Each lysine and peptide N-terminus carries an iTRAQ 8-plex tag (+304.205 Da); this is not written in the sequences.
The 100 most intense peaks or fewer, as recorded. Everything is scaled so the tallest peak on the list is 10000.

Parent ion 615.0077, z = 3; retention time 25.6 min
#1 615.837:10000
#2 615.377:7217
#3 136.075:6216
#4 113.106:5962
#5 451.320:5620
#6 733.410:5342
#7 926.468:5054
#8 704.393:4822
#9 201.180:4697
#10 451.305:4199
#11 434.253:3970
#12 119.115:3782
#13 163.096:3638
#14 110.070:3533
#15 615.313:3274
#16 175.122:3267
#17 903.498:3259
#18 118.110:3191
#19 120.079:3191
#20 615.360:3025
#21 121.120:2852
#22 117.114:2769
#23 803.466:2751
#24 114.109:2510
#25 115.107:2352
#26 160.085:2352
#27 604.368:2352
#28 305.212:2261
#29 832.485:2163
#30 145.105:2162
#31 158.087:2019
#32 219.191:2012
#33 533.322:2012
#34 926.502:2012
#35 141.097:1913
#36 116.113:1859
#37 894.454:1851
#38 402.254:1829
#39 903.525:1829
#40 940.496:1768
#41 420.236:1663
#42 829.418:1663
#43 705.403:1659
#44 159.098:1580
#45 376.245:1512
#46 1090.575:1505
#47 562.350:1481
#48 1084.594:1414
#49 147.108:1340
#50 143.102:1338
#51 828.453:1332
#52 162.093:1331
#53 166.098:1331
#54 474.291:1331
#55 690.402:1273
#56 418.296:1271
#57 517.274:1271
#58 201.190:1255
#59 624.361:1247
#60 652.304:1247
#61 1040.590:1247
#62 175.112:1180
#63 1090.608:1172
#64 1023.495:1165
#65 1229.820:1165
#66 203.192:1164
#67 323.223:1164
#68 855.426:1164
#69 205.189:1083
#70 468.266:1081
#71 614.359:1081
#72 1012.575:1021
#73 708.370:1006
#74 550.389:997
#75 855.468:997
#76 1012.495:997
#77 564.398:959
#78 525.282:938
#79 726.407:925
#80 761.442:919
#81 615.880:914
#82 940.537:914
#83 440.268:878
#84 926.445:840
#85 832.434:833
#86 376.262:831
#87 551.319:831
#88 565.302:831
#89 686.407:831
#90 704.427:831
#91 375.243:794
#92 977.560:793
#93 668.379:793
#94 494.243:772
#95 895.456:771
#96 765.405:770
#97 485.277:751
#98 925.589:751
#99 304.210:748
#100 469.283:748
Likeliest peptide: EVAEVAHVTEVTVR
Confidence: firm
Mods: only the fixed ones
Calculated monoisotopic mass: 1842.0154 Da
Mass error: -7.6 ppm
Share of listed intensity explained: 33%
Backbone bonds with an ion: 9 of 13
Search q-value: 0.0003
Taxon: Thermococcus eurythermalis
Neutral mass: 1842.001 Da
Matched peaks: 110.070: Imm-H, 113.106: reporter ion, 114.109: reporter ion, 115.107: reporter ion, 116.113: reporter ion, 117.114: reporter ion, 118.110: reporter ion, 119.115: reporter ion, 121.120: reporter ion, 175.122: y1, 305.212: cleaved tag, 434.253: b1, 533.322: b2, 604.368: b3, 704.393: y6, 705.403: y6 iso1, 733.410: b4, 803.466: y7, 832.485: b5, 903.498: b6, 940.537: y8, 1012.575: a7, 1040.590: b7

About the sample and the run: The sample was sourced from Thermococcus eurythermalis. Sample details: strain: A501; material: cells; medium: Thermococcales rich medium; genome: CP008887-CP008888. The protease used was trypsin. Instrument for these spectra: TripleTOF 5600.